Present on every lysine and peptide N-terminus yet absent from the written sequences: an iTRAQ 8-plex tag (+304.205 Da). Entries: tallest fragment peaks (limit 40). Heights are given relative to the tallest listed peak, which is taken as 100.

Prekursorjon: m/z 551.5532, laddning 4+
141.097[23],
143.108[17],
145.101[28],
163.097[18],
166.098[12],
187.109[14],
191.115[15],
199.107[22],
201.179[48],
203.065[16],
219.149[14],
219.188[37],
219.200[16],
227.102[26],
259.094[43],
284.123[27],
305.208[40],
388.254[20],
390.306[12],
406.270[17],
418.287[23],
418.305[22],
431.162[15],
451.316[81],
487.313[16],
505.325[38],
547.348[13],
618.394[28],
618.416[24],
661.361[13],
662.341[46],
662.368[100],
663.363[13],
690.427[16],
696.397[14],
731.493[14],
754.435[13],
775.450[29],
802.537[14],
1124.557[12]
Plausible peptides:
1. IEDLFSDVPEGM[+15.9949]VK | 90%
Mods: oxidation on M12; Formula: C84[13C]14H159N21[15N]2O31S; Calculated monoisotopic mass: 2202.1703 Da; Error: +6.1 ppm; Bonds covered: 7 of 13; Protein match: Probable glycine dehydrogenase (decarboxylating) subunit 1 (gcvPA, A0A097QTU0); Residues: 24-37; Protein's organism: Thermococcus eurythermalis; Order not fixed by the main ion series: F5-D7, V8-E10, G11-V13
Assignments: 284.12 (internal PEG); 390.31 (a1); 418.31 (b1); 431.16 (internal PEGM[+15.9949]); 451.32 (y1); 547.35 (b2); 662.37 (b3); 754.44 (y4); 775.45 (b4); 1124.56 (b7)

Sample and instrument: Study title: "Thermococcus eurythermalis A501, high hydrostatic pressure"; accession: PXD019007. The sample comes from Thermococcus eurythermalis. Sample conditions: strain: A501; material: cells; medium: Thermococcales rich medium; genome: CP008887-CP008888. Peptides were generated by digestion with trypsin. Source instrument: TripleTOF 5600.